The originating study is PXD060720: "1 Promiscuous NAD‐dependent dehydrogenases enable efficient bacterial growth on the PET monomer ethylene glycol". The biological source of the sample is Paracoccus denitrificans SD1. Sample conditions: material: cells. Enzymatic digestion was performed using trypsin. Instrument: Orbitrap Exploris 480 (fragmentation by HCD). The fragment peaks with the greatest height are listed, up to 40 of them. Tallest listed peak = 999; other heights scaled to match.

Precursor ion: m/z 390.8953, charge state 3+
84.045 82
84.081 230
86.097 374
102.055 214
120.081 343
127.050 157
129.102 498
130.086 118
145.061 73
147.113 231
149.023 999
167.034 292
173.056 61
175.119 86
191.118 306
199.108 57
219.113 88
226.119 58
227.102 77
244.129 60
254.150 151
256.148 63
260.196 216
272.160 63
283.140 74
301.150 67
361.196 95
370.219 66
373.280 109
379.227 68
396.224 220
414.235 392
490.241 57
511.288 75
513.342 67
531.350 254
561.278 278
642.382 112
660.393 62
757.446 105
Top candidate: GDKLPEGTLLK
Confidence: 99%
PTMs: none | Precursor mass error: -1.3 ppm | Matched intensity: 61% | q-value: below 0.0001 | Measured neutral mass: 1169.664 Da | Order taken from the database: G1-D2, G7-T8
Fragment matches: 147.113 y(1), 260.196 y(2), 373.280 y(3), 531.350 y(5), 660.393 y(6), 757.446 y(7), 379.227 y(7)²⁺, 173.056 b(2), 301.150 b(3), 414.235 b(4), 511.288 b(5), 256.148 b(5)²⁺, 129.102 y(1)-H2O, 130.086 y(1)-NH3, 513.342 y(5)-H2O, 642.382 y(6)-H2O, 370.219 y(7)-H2O²⁺, 283.140 b(3)-H2O, 396.224 b(4)-H2O, 199.108 b(4)-NH3²⁺, 145.061 a(2), 227.102 PE internal, 244.129 DK internal, 254.150 GTL-H2O internal, 272.160 GTL internal, 84.045 imm. E-H2O, 84.081 imm. K-NH3, 86.097 imm. L/I, 102.055 imm. E